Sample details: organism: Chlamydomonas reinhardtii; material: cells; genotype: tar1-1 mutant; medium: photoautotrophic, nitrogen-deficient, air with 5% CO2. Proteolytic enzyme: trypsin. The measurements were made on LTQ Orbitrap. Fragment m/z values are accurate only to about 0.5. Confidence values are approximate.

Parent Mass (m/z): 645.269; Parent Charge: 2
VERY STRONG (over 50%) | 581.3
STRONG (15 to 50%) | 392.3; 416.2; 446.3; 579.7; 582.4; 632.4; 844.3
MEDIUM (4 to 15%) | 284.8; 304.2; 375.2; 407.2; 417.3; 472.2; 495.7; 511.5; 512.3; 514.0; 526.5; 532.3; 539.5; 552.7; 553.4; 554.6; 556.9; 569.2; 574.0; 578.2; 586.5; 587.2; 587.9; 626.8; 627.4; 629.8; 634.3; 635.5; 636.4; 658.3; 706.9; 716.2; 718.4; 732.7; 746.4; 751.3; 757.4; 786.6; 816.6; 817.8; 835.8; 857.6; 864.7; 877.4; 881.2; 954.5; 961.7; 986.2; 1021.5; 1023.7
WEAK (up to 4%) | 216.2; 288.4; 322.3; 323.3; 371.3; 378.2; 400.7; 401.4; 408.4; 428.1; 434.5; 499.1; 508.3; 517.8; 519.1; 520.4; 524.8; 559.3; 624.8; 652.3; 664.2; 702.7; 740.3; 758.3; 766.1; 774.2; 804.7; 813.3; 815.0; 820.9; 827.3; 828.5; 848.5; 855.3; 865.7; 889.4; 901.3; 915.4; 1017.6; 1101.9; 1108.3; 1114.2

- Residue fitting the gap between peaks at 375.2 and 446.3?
  The match is alanine (A): gap 71.1, residue mass 71.0.

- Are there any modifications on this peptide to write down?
  Yes, as follows: cyclisation to pyroglutamate on the N-terminus and phosphorylation on S4.

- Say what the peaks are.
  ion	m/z
y2	304.2
y3	375.2
y4	446.3
y5	632.4
y7	857.6
b6	658.3
b7	844.3
b8	915.4
b4-NH3	416.2
b7-H3PO4	746.4
b7-NH3	827.3
b10-H3PO4	1017.6
b5-H2O or y9-H3PO4^2	512.3
p-H2O^2	636.4

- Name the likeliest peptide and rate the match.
  #1 [Gln->pyro-Glu]-QGPS[Phospho]PQWAAER - near certain, 99%

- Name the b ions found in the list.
  b6, b7 and b8.